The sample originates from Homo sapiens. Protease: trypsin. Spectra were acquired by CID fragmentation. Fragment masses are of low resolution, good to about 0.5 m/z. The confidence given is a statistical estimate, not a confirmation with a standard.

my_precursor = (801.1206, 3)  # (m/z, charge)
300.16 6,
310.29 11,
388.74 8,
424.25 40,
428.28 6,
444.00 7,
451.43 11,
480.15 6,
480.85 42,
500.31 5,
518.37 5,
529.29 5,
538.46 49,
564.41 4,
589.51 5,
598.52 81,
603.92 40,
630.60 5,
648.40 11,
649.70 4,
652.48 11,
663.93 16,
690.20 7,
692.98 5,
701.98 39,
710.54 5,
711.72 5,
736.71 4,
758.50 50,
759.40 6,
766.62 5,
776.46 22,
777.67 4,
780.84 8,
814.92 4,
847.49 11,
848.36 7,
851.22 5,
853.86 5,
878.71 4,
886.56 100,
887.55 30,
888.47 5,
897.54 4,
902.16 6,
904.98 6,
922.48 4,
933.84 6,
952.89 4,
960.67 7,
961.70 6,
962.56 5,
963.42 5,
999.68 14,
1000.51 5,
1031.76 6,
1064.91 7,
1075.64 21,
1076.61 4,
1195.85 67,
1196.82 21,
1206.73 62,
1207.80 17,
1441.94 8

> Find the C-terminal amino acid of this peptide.
The residue is arginine (R).

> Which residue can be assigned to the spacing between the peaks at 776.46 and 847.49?
The match is alanine (A): gap 71.03, residue mass 71.04.

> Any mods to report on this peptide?
Yes. Modification entry: a TMTpro tag on the N-terminus.

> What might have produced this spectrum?
1. [+304.2071]-ETLQALDMPVLPVTATEIR, probability 99%

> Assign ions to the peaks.
| m/z | ion |
|---|---|
| 518.37 | y4 |
| 886.56 | y8 |
| 444.00 | y8^2+ |
| 999.68 | y9 |
| 1195.85 | y11 |
| 598.52 | y11^2+ |
| 663.93 | y12^2+ |
| 1441.94 | y13 |
| 648.40 | b3 |
| 776.46 | b4 |
| 847.49 | b5 |
| 424.25 | b5^2+ |
| 960.67 | b6 |
| 480.85 | b6^2+ |
| 1075.64 | b7 |
| 538.46 | b7^2+ |
| 1206.73 | b8 |
| 603.92 | b8^2+ |
| 652.48 | b9^2+ |
| 701.98 | b10^2+ |
| 692.98 | b10-H2O^2+ |
| 758.50 | b11^2+ or b4-H2O |
| 848.36 | b5 isotope |
| 887.55 | y8 isotope |
| 1000.51 | y9 isotope |
| 1076.61 | b7 isotope |
| 1196.82 | y11 isotope |
| 1207.80 | b8 isotope |

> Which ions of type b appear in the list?
b3, b4, b5, b6, b7, b8, b9 and b10.